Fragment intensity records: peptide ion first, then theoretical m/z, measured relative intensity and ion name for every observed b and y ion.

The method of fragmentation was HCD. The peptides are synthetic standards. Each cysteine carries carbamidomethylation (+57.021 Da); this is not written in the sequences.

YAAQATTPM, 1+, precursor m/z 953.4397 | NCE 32
150.058 [3] [y(1)]
235.108 [82] [b(2)]
247.111 [100] [y(2)]
306.145 [55] [b(3)]
348.159 [38] [y(3)]
434.203 [52] [b(4)]
505.241 [32] [b(5)]
606.288 [7] [b(6)]
707.336 [5] [b(7)]

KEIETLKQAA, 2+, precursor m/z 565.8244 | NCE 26
161.092 [17] [y(2)]
258.145 [12] [b(2)]
289.151 [25] [y(3)]
371.229 [24] [b(3)]
417.246 [29] [y(4)]
421.753 [3] [b(7)(2+)]
485.782 [53] [b(8)(2+)]
500.271 [15] [b(4)]
521.301 [100] [b(9)(2+)]
601.319 [16] [b(5)]
631.377 [26] [y(6)]
714.403 [61] [b(6)]
760.420 [33] [y(7)]
842.498 [83] [b(7)]
873.504 [56] [y(8)]
970.557 [15] [b(8)]
1002.547 [55] [y(9)]

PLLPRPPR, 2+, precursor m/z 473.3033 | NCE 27
175.119 [56] [y(1)]
211.144 [100] [b(2)]
311.693 [40] [y(5)(2+)]
324.228 [45] [b(3)]
368.235 [22] [y(6)(2+)]
369.224 [26] [y(3)]
424.777 [12] [y(7)(2+)]
577.382 [16] [b(5)]
622.378 [75] [y(5)]
735.462 [19] [y(6)]

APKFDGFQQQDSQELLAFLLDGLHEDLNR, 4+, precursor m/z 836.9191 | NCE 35
169.097 [34] [b(2)]
175.119 [47] [y(1)]
289.162 [11] [y(2)]
297.192 [27] [b(3)]
392.191 [27] [y(6)(2+)]
402.246 [61] [y(3)]
444.261 [19] [b(4)]
446.222 [15] [b(8)(2+)]
477.244 [39] [y(8)(2+)]
510.251 [21] [b(9)(2+)]
517.273 [46] [y(4)]
534.757 [29] [y(9)(2+)]
559.287 [32] [b(5)]
591.299 [39] [y(10)(2+)]
616.309 [25] [b(6)]
631.794 [15] [b(11)(2+)]
646.315 [58] [y(5)]
647.841 [53] [y(11)(2+)]
721.375 [61] [y(12)(2+)]
756.894 [94] [y(13)(2+)]
763.377 [69] [b(7)]
783.374 [91] [y(6)]
803.860 [10] [b(14)(2+)]
813.436 [50] [y(14)(2+)]
891.436 [47] [b(8)]
896.458 [19] [y(7)]
934.499 [13] [y(16)(2+)]
953.480 [100] [y(8)]
1019.495 [28] [b(9)]
1019.505 [28] [b(27)(3+)]
1068.507 [97] [y(9)]
1147.553 [14] [b(10)]
1181.591 [83] [y(10)]
1262.580 [15] [b(11)]
1294.675 [45] [y(11)]
1441.743 [36] [y(12)]
1512.781 [28] [y(13)]
1625.865 [11] [y(14)]